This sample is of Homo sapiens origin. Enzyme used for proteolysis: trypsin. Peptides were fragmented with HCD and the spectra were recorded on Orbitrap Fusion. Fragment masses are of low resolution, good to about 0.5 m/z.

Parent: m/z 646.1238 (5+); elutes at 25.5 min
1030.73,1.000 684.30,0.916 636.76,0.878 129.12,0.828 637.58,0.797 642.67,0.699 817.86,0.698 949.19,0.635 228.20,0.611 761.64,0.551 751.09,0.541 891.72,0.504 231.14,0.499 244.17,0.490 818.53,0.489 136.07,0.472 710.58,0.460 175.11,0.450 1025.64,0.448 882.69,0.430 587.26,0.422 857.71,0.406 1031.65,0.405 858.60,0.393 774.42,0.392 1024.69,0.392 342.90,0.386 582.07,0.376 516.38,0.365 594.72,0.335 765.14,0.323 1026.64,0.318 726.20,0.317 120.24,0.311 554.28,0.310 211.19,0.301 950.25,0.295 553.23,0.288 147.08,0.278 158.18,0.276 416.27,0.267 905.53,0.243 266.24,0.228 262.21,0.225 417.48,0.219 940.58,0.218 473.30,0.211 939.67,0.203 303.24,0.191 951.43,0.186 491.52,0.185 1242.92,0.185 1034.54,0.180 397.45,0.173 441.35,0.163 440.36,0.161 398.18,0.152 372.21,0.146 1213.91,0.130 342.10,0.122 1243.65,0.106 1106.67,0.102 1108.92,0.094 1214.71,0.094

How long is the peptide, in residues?
The peptide is 30 residues long.

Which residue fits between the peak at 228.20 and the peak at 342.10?
Taking the difference yields 113.90, in agreement with asparagine (N), residue mass 114.04.

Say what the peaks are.
147.08 [y1]; 244.17 [y2]; 372.21 [y3]; 473.30 [y4]; 587.26 [y5]; 684.30 [y6]; 342.90 [y6²⁺]; 774.42 [y14²⁺]; 817.86 [y15²⁺]; 891.72 [y16²⁺]; 594.72 [y16³⁺]; 949.19 [y17²⁺]; 1030.73 [y18²⁺]; 1108.92 [y20²⁺]; 1242.92 [y23²⁺]; 905.53 [y25³⁺]; 228.20 [b2]; 342.10 [b3]; 129.12 [y1-H2O]; 710.58 [y13²⁺ or b20³⁺]; 642.67 [parent-H2O⁵⁺]; 120.24 [immonium F]; 136.07 [immonium Y]

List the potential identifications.
1) VQNATTKGPNGVYDFSQAHNAKDVPNTQPK [almost certain]

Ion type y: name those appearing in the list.
y1, y2, y3, y4, y5, y6, y14, y15, y16, y17, y18, y20, y23 and y25.

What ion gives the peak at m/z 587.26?
Assignment for m/z 587.26: y5, i.e. the last 5 residues (NTQPK), charge 1+.

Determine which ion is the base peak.
Assignment for m/z 1030.73: y18²⁺, i.e. the last 18 residues (YDFSQAHNAKDVPNTQPK), charge 2+.